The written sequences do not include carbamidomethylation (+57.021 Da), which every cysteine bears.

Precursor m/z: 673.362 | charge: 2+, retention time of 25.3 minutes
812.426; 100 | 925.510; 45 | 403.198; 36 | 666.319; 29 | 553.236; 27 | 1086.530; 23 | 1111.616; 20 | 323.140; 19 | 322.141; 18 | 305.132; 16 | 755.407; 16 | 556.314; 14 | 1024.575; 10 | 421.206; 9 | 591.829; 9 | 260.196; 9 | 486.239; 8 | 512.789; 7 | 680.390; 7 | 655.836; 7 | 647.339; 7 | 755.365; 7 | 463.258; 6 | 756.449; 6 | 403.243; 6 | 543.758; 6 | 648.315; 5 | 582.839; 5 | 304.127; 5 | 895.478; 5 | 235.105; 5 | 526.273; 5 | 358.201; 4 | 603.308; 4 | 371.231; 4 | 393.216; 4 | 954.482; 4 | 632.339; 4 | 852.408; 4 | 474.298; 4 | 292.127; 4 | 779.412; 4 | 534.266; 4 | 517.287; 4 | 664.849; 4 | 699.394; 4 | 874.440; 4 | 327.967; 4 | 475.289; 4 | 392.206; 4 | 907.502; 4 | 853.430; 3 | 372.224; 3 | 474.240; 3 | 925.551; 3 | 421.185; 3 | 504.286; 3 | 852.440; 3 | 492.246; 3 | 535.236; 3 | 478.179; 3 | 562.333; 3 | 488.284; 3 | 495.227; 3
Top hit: YASVIGGHSVDIK
P(correct): 99%
Other contenders: nothing close
Formula: C60H96N16O19 | Bonds covered: 8 of 12 | Protein: SPOR domain-containing protein (BruAb1_0890, Q57DM9) | Residues: 937-949 | Measured neutral mass: 1344.709 Da
Peak labels: y8+ at 812.426; y9+ at 925.510; b4-H2O+ at 403.198; b11+ at 1086.530; y11+ at 1111.616; b3+ at 322.141; y7+ at 755.407; y11++ at 556.314; y10+ at 1024.575; b4+ at 421.206; y12++ at 591.829; y2+ at 260.196; y10++ at 512.789; y9++ at 463.258; b11++ at 543.758; b3-H2O+ at 304.127; b2+ at 235.105; y3-NH3+ at 358.201; ASVI internal at 371.231; a4+ at 393.216; y4+ at 474.298; precursor-NH3++ at 664.849; y9-H2O+ at 907.502; y10-NH3++ at 504.286

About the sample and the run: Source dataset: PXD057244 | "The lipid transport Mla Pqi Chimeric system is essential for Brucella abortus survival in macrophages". The sample material stems from Brucella abortus. Conditions of this sample: material: cell lysate; extract: Strep-tag affinity pull-down of MpcA (MagStrep XT beads). Peptides were produced with trypsin as the protease. The measurements were made on timsTOF Pro.